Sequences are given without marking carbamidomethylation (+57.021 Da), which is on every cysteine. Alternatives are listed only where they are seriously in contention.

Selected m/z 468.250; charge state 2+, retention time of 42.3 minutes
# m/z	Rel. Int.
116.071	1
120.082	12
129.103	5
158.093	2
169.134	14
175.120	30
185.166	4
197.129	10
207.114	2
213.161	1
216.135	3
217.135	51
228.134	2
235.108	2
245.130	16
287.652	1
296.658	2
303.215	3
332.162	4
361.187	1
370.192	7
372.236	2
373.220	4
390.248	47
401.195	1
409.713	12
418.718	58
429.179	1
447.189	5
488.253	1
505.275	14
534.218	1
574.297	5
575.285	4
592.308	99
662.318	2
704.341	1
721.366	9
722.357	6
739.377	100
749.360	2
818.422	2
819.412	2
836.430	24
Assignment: VPFSDSKR (90%)
Modifications: none | Explained intensity: 96% | Cleavages seen: 7 of 7 | Protein: Protein-arginine deiminase type-1 (PADI1, Q9ULC6) | Protein's organism: Homo sapiens | Precursor neutral mass: 934.485 Da
Fragment ions:
120.082 → imm. F
158.093 → y1-NH3
169.134 → a2
175.120 → y1
197.129 → b2
207.114 → FS-CO internal
216.135 → SK internal
217.135 → PF-CO internal
235.108 → FS internal
245.130 → PF internal
287.652 → y5-H2O 2+
296.658 → y5 2+
303.215 → y2
332.162 → PFS internal
361.187 → y6-H2O 2+
370.192 → y6 2+
372.236 → y3-H2O
373.220 → y3-NH3
390.248 → y3
409.713 → y7-H2O 2+
418.718 → y7 2+
447.189 → PFSD internal
488.253 → y4-NH3
505.275 → y4
534.218 → PFSDS internal
574.297 → y5-H2O
575.285 → y5-NH3
592.308 → y5
662.318 → PFSDSK internal
721.366 → y6-H2O
722.357 → y6-NH3
739.377 → y6
818.422 → y7-H2O
836.430 → y7

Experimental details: Species sampled: Homo sapiens. The technique used to fragment the peptides was HCD.